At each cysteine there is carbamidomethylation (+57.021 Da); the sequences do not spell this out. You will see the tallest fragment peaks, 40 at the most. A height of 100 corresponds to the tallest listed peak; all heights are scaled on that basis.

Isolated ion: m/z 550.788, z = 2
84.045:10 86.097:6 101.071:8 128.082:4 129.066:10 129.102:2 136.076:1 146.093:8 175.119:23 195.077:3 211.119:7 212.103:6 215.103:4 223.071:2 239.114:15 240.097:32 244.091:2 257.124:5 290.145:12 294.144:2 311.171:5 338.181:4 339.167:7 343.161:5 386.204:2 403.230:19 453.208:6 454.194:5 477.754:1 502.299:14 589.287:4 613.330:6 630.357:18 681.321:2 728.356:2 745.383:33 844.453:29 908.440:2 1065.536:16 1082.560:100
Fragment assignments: imm(Q-NH3) at 84.045 | imm(L/I) at 86.097 | a1 at 101.071 | y1 at 175.119 | int VD at 215.103 | b2-H2O at 239.114 | b2-NH3 at 240.097 | int DQ at 244.091 | b2 at 257.124 | y2 at 290.145 | b3-H2O at 338.181 | b3-NH3 at 339.167 | int QVD at 343.161 | y3-NH3 at 386.204 | y3 at 403.230 | b4-H2O at 453.208 | b4-NH3 at 454.194 | y8-H2O++ at 477.754 | y4 at 502.299 | y5-NH3 at 613.330 | y5 at 630.357 | b6-NH3 at 681.321 | y6-NH3 at 728.356 | y6 at 745.383 | y7 at 844.453 | b8-H2O at 908.440
Top candidate: QQVDQVLDR
ID confidence: confident
Mods: none
Elemental formula: C45H77N15O17
Theoretical neutral mass: 1099.5622 Da
Explained intensity: 61%
Organism: Nematostella vectensis
Observed mass: 1099.561 Da

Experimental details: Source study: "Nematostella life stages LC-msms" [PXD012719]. Organism(s): Nematostella vectensis. The digesting enzyme was trypsin. The spectra were recorded on Q Exactive. Charge deconvolution was applied to those fragments whose charge was readable.